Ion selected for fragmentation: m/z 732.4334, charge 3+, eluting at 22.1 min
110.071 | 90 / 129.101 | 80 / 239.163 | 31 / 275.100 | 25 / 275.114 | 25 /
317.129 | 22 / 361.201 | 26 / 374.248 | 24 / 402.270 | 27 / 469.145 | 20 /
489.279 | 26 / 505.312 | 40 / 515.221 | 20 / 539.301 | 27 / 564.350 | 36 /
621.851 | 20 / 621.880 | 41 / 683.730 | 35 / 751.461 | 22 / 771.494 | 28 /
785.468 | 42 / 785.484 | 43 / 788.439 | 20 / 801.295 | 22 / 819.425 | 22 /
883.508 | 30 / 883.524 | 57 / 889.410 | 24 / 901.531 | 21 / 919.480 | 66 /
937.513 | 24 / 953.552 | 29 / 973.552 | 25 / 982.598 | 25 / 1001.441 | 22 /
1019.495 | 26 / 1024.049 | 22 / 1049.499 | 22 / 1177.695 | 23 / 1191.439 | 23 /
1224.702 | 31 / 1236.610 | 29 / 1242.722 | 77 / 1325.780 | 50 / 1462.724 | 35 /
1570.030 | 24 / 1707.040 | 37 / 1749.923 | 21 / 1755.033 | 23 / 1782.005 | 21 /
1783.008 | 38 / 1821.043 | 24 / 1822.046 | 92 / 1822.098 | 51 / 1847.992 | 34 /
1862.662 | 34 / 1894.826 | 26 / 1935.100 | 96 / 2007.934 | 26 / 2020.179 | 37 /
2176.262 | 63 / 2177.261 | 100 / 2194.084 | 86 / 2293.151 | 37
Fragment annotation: 374.248 is y3 +NLK; 489.279 is y4 +D; 953.552 is y8; 785.484 is b6; 564.350 is b9++ +DVK; 1242.722 is b10 +D; 621.880 is b10++; 1707.040 is b14; 1822.046 is b15 +D; 129.101 is y1-H2O; 361.201 is y6-H2O++; 883.508 is b7-NH3; 982.598 is b8-NH3; 1224.702 is b10-H2O; 1325.780 is b11-H2O; 110.071 is imm. H
Likeliest peptide: IRLVFRDVKDTILHDNLK (prob. 90%)
PTMs: none | Calculated mass: 2194.2586 Da | Mass error: +9.0 ppm | Share of listed intensity explained: 31% | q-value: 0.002 | Order taken from the database: I1-R6, D7-K9, T11-H14, N16-K18

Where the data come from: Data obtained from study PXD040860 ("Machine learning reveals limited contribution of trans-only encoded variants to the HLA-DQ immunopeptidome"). The origin of the sample is Homo sapiens. Recorded for this sample: run type: fraction series; strain: IHW09063; material: HLA-homozygous B lymphoblastoid cells; medium: RPMI with 15% fetal bovine serum and sodium pyruvate; extract: HLA-DQ-bound peptides (SPVL3 antibody affinity eluate); fraction: RP-HPLC fraction 22. A protease was not used on the sample before the peptides were measured. The data come from TripleTOF 5600.